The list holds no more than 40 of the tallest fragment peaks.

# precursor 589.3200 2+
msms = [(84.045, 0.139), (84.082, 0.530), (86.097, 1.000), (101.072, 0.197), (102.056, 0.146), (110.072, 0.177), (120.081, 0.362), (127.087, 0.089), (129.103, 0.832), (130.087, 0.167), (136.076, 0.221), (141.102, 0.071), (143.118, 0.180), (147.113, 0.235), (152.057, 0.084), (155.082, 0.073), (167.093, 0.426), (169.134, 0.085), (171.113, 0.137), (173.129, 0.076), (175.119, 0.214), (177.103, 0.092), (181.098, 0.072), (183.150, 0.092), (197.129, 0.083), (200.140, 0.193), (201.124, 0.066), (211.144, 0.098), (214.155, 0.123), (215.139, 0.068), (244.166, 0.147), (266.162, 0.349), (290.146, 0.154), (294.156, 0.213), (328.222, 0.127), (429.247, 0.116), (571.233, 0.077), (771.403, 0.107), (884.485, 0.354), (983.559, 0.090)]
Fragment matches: 175.12 y1 +R | 290.15 y2 +D | 771.40 y7 | 884.49 y8 +L | 983.56 y9 +V | 294.16 b2 +H[+57.0215]V | 167.09 a1 | 266.16 a2 | 86.10 immonium L/I | 110.07 immonium H
Candidate sequences:
1. H[+57.0215]VLGVPLDDR [65%]
2. [+57.0215]-HVLGVPLDDR [25%]
Too few site-determining ions to place the modification firmly.
Species: Mus musculus
Observed mass: 1176.625 Da

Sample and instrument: Species sampled: Mus musculus. Islets (~100 per mouse) lysed in RIPA, ethanol-precipitated, reduced/alkylated (TCEP/CAA), trypsin digested; nanoLC on 50 cm C18 column, 180 min gradient, Q Exactive Plus, top-10 data-dependent HCD, triplicate injections. Cleaved with trypsin. Charge deconvolution was applied to those fragments whose charge was readable.